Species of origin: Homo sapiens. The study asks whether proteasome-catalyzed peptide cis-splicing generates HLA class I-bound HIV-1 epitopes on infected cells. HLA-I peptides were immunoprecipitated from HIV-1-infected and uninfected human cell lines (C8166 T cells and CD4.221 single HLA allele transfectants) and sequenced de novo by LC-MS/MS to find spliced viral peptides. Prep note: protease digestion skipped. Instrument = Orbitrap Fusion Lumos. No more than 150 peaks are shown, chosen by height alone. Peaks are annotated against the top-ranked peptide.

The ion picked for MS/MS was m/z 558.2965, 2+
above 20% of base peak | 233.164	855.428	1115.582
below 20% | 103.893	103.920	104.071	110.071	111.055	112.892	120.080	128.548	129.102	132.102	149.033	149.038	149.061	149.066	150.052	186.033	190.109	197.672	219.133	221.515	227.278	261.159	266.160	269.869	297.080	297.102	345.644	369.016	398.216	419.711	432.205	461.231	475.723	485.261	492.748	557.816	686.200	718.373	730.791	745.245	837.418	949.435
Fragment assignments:
* 855.428 = y7
* 233.164 = a2
* 1115.582 = p
* 718.373 = y6
* 120.080 = F immonium
* 398.216 = b3
* 492.748 = b8^2
* 837.418 = y7-H2O
* 110.071 = H immonium
* 461.231 = y4
* 219.133 = y2
* 266.160 = int. HK
* 261.159 = b2
* 132.102 = y1
Hits:
  FIHKEQNSL 0.95
Modified residues: none; Intensity explained: 72%; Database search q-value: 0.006; From protein: Arginine/serine-rich protein PNISR (PNISR, Q8TF01); Measured neutral mass: 1114.578 Da; Residues the ladder does not order: F1-I2, K4-E5, Q6-N7